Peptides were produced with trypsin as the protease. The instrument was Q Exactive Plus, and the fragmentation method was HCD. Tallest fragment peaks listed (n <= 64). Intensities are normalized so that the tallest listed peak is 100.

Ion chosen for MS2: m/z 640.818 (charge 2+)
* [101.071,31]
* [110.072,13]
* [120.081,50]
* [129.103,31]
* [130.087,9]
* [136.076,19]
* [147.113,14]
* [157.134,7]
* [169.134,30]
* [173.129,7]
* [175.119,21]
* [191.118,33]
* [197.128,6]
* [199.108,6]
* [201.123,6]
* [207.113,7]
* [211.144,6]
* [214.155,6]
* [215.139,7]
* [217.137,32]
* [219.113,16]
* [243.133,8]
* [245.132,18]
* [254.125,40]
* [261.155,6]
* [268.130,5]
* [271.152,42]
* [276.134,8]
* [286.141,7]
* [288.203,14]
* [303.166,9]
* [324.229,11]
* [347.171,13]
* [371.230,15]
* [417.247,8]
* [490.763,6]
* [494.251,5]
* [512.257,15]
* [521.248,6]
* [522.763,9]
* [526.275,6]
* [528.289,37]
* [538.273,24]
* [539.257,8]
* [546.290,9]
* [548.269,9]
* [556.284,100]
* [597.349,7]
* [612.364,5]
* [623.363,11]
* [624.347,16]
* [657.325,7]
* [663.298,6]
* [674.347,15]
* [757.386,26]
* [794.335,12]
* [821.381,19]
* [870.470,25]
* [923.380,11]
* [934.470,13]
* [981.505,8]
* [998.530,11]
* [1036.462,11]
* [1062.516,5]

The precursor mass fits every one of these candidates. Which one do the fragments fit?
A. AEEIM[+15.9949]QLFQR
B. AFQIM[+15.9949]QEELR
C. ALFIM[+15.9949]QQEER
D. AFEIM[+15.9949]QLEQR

Candidate B: AFQIM[+15.9949]QEELR. b and y ions matched to peaks: 1 for A, 10 for B, 1 for C and 3 for D.

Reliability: secure, 99%
Peak identities: {"imm(F)": 120.081, "a_2": 191.118, "imm(Q)": 101.071, "y_6-CH4SO": 757.386, "y_7-CH4SO": 870.470, "y_1": 175.119, "y_6": 821.381, "b_2": 219.113, "y_5": 674.347, "y_2": 288.203, "b_3": 347.171, "y_7": 934.470, "y_8-CH4SO": 998.530, "y_8-H2O++": 522.763, "y_4": 546.290, "y_3": 417.247, "y_5-NH3": 657.325, "y_8": 1062.516}